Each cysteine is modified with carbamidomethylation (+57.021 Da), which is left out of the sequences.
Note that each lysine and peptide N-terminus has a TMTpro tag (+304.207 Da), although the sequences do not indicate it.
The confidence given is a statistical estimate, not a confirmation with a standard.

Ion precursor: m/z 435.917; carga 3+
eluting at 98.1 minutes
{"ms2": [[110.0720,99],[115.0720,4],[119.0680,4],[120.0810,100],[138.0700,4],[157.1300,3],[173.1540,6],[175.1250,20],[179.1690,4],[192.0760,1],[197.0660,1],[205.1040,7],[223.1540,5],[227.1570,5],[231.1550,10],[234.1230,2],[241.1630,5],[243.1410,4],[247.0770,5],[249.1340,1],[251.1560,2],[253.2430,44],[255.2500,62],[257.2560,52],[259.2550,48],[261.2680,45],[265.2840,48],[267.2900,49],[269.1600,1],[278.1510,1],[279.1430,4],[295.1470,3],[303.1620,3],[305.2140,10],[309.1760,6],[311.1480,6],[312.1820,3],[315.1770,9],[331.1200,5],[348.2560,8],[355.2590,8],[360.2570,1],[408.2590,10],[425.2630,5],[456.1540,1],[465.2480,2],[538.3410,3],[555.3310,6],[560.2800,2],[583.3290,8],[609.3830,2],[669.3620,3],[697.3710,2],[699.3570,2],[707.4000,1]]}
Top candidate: MFNALIHR - 0.55
Observed mass: 1304.729 Da
Matched peaks: 110.0720 -> imm H, 120.0810 -> imm F, 295.1470 -> y2-NH3+, 305.2140 -> intact tag, 312.1820 -> y2+, 408.2590 -> a1+, 425.2630 -> y3+, 538.3410 -> y4+, 555.3310 -> a2+, 583.3290 -> b2+, 609.3830 -> y5+, 669.3620 -> a3+, 697.3710 -> b3+

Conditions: This sample is of Cricetulus griseus origin. Sample conditions: run type: fraction series; strain: CHO-K1 GS; material: cells; extract: tryptic peptides, high pH reversed-phase fraction; fraction: fraction 4. The proteins underwent trypsin digestion. Which instrument? timsTOF Pro.